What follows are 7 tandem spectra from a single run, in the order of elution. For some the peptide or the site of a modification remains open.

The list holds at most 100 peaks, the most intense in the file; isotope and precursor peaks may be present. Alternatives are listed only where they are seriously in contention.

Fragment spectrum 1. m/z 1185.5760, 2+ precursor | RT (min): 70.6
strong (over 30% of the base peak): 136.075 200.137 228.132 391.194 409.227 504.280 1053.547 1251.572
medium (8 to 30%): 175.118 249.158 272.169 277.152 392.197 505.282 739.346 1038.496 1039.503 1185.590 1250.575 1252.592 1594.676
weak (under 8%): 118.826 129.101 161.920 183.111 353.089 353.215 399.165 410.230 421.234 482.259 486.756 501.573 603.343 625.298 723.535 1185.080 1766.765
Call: NIYLVTADQTPDWLNTDHPR picked at isotope +1
Probability correct: 99%
Theoretical neutral mass: 2368.1448 Da
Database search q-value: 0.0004
Protein match: Exopolysaccharide phosphotransferase SCO2594 (SCO2594, Q9L1I2)
Explained peaks: 391.19 b3; 228.13 b2; 409.23 y3; 200.14 a2; 136.08 Imm-Y; 504.28 b4; 1251.57 y10 isotope; 272.17 y2; 1250.58 y10; 1038.50 y8; 277.15 int IY; 392.20 b3 isotope; 249.16 int IY-CO; 505.28 b4 isotope; 175.12 y1; 739.35 y6; 1039.50 y8 isotope; 410.23 y3 isotope; 603.34 b5; 625.30 y5; 399.17 int PDW

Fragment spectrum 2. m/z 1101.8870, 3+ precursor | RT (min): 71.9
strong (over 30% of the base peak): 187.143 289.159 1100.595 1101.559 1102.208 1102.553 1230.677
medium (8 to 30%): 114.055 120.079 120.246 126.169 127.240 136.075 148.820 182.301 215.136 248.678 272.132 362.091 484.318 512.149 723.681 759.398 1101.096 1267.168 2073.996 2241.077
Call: TLEDYFPNKVHQQEVNEPFKVLELDNR picked at isotope +2
Probability correct: 60%
Explained peaks: 187.14 a2; 289.16 y2; 1230.68 y10; 215.14 b2; 1267.17 y21 2+; 136.08 Imm-Y; 759.40 y6; 272.13 y2-NH3; 120.08 Imm-F

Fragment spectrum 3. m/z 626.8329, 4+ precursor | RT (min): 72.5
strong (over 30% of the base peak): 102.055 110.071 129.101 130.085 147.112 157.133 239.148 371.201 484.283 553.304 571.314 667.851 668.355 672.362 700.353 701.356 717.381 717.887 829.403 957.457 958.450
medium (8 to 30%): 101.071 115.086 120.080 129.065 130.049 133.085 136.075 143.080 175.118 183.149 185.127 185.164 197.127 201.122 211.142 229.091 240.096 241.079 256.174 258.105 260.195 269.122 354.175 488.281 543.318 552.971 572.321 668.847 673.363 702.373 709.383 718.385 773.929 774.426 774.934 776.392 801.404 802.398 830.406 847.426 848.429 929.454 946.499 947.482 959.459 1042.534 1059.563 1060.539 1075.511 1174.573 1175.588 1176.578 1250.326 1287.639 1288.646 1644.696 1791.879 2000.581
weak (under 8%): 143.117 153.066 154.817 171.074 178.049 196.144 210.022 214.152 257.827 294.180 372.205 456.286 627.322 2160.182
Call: VRDLSEEQLVAIREYVDNNIK picked at isotope +1
Probability correct: 99%
Theoretical neutral mass: 2502.3078 Da
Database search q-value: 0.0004
Protein match: Small ribosomal subunit protein uS13 (rpsM, O86773)
Explained peaks: 700.35 b6; 129.10 y1-H2O; 957.46 b8; 717.38 y12 2+; 829.40 b7; 667.85 y11 2+; 102.06 Imm-E; 147.11 y1; 371.20 b3; 553.30 b5-H2O; 668.36 y11 2+ isotope; 717.89 y12 2+ isotope; 130.09 y1-NH3; 571.31 b5; 672.36 a6; 484.28 b4; 701.36 b6 isotope; 239.15 b2-NH3; 157.13 int AI-CO; 185.13 int AI; 240.10 int EQ-H2O; 101.07 Imm-Q; 488.28 y4; 847.43 y7-H2O; 718.39 y12 2+ 2nd isotope; 774.43 y13 2+ isotope; 773.93 y13 2+; 801.40 a7; 830.41 b7 isotope; 120.08 b2-NH3 2+; 774.93 y13 2+ 2nd isotope; 229.09 int NN; 260.20 y2; 136.08 Imm-Y; 673.36 a6 isotope; 543.32 a5; 201.12 int LS; 256.17 b2; 572.32 b5 isotope; 354.18 b3-NH3; 702.37 y6; 848.43 y7-H2O isotope; 258.11 int EQ; 456.29 a4; 372.21 b3 isotope

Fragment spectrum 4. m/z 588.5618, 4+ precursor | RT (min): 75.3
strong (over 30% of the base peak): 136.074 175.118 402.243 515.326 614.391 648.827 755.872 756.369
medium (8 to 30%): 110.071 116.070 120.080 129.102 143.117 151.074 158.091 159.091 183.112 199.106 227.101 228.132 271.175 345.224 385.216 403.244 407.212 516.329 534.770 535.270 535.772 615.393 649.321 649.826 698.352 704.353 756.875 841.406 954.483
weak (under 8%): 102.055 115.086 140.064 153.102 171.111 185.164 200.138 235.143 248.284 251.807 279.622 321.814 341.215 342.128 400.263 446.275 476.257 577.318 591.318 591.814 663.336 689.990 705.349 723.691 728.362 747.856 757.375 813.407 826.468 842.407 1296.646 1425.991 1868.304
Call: VYGRPMHLNLDVDPEVLGGIR picked at isotope +1
Probability correct: 99%
Theoretical neutral mass: 2349.2263 Da
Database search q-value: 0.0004
Protein match: ATP synthase subunit delta (atpH, Q9K4D6)
Explained peaks: 402.24 y4; 515.33 y5; 175.12 y1; 755.87 b13 2+; 756.37 b13 2+ isotope; 614.39 y6; 136.07 Imm-Y; 648.83 b11 2+; 227.10 int PE; 228.13 int LN; 756.88 b13 2+ 2nd isotope; 516.33 y5 isotope; 110.07 Imm-H; 199.11 int PE-CO; 534.77 b9 2+; 535.27 b9 2+ isotope; 841.41 b7; 403.24 y4 isotope; 385.22 y4-NH3; 143.12 int LG-CO; 615.39 y6 isotope; 158.09 y1-NH3; 345.22 y3; 704.35 b6; 271.18 y2-NH3; 698.35 b12 2+; 535.77 b9 2+ 2nd isotope; 954.48 b8; 200.14 int LN-CO; 476.26 b4; 171.11 int LG; 842.41 b7 isotope; 235.14 a2; 813.41 a7; 102.06 Imm-E; 591.32 b10 2+; 1296.65 b11; 341.22 int LNL; 342.13 int DPE; 757.38 b13 2+ 3rd isotope

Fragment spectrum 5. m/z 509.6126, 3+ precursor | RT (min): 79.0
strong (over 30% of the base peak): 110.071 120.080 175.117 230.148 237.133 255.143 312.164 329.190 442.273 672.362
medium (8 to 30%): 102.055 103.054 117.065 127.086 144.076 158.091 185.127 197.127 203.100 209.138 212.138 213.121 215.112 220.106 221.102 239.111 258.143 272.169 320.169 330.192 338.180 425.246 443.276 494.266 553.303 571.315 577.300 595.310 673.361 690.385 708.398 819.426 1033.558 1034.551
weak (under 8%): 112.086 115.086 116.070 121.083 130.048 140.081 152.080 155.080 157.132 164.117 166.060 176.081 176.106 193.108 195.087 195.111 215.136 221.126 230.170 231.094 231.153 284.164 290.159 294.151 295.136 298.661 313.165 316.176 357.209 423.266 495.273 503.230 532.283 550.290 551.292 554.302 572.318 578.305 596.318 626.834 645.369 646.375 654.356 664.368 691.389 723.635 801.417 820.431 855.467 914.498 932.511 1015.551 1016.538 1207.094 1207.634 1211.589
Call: [+57.0215]-SIVHTLFTEIGPR
Probability correct: 75%
Explained peaks: 120.08 Imm-F; 110.07 Imm-H; 442.27 y4; 329.19 y3; 230.15 a2; 237.13 int VH; 672.36 y6; 175.12 y1; 312.16 y3-NH3; 255.14 y2-NH3; 571.32 y5; 117.07 a1; 239.11 int HT; 338.18 int VHT; 819.43 y7; 494.27 b4; 577.30 b5-H2O; 595.31 b5; 690.39 b6-H2O; 443.28 y4 isotope; 258.14 b2; 320.17 int VHT-H2O; 1033.56 y9; 272.17 y2; 158.09 y1-NH3; 127.09 int GP-CO; 673.36 y6 isotope; 221.10 int HT-H2O; 330.19 y3 isotope; 425.25 y4-NH3; 209.14 int VH-CO; 203.10 int TE-CO; 708.40 b6; 197.13 int TL-H2O; 102.06 Imm-E; 553.30 y5-H2O; 215.14 int TL; 121.08 Imm-F isotope; 572.32 y5 isotope; 932.51 y8; 820.43 y7 isotope; 231.09 int TE; 357.21 b3; 554.30 y5-H2O isotope; 691.39 b6-H2O isotope; 578.31 b5-H2O isotope; 654.36 y6-H2O; 495.27 b4 isotope; 313.17 y3-NH3 isotope; 914.50 y8-H2O; 231.15 a2 isotope; 801.42 y7-H2O; 1016.54 y9-NH3; 1015.55 y9-H2O; 855.47 b7; 155.08 int GP; 112.09 Imm-R-NH3; 596.32 b5 isotope; 626.83 y11-NH3 2+

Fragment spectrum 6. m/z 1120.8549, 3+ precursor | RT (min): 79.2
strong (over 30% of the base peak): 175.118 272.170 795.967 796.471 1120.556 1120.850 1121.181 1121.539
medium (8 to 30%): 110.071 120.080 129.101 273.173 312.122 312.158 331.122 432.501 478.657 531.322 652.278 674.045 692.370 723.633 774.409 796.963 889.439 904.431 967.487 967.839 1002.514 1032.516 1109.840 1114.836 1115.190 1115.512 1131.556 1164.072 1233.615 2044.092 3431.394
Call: QFDGRGNYTFGLTEQVMFHEIDQDKIDR picked at isotope +1
Probability correct: 40%
Close rivals: QFDGRGN[+0.9840]YTFGLTEQVMFHEIDQDKIDR (15%)
The extra dalton could be deamidation or an isotope peak.
Explained peaks (best match): 175.12 y1; 531.32 y4; 1131.56 y9; 110.07 Imm-H; 1002.51 y8; 774.41 y6; 889.44 y7; 120.08 Imm-F

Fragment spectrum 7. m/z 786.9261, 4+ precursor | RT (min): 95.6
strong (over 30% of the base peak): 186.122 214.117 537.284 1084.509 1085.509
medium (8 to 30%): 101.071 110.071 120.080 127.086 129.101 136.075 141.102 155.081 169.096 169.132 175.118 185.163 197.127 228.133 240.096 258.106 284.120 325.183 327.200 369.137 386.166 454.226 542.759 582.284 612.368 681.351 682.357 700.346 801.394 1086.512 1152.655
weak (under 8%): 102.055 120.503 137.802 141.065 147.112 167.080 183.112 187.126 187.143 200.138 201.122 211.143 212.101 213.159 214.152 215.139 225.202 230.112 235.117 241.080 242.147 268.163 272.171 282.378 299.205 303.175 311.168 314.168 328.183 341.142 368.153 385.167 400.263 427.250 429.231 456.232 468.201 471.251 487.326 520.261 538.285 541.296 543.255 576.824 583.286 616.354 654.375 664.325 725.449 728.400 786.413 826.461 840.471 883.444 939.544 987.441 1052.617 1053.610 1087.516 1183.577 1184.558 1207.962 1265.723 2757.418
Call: NVLVDIGKLEAILPVQEQVPGETYPHGAR picked at isotope +2
Probability correct: 90%
Theoretical neutral mass: 3141.6822 Da
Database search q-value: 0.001
Protein match: Transcription termination/antitermination protein NusA (nusA, Q9KYR1)
Explained peaks: 1084.51 y10; 186.12 a2; 1085.51 y10 isotope; 214.12 b2; 537.28 y5; 169.13 int PV-CO; 327.20 b3; 325.18 int PVQ; 136.08 Imm-Y; 197.13 int PV; 454.23 int PVQE; 258.11 int QE; 1086.51 y10 2nd isotope; 101.07 Imm-Q; 175.12 y1; 1152.66 b11; 127.09 int PG-CO; 542.76 y10 2+; 801.39 y7; 681.35 int PVQEQV; 228.13 int VQ; 386.17 int QEQ; 240.10 int QE-H2O; 110.07 Imm-H; 582.28 int PVQEQ; 700.35 y6; 185.16 int VL-CO; 155.08 int PG; 682.36 int PVQEQV isotope; 284.12 int PGE; 538.29 y5 isotope; 200.14 int VQ-CO; 102.06 Imm-E; 1183.58 y11; 187.13 a2 isotope; 213.16 int VL; 211.14 int LP; 368.15 int QEQ-H2O; 314.17 int LEA; 541.30 b5; 303.18 y3; 576.82 b11 2+; 328.18 int LVD; 1087.52 y10 3rd isotope; 1265.72 b12; 235.12 int PH; 583.29 int PVQEQ isotope; 520.26 y5-NH3; 427.25 int VLVD; 299.21 a3; 654.38 b6; 230.11 int QE-CO; 385.17 int PGET

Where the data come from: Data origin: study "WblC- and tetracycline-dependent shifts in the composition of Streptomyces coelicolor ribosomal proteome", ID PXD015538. Species: Streptomyces coelicolor A3(2). Digested with trypsin. The fragmentation method was HCD, and the measurements were made on Q Exactive.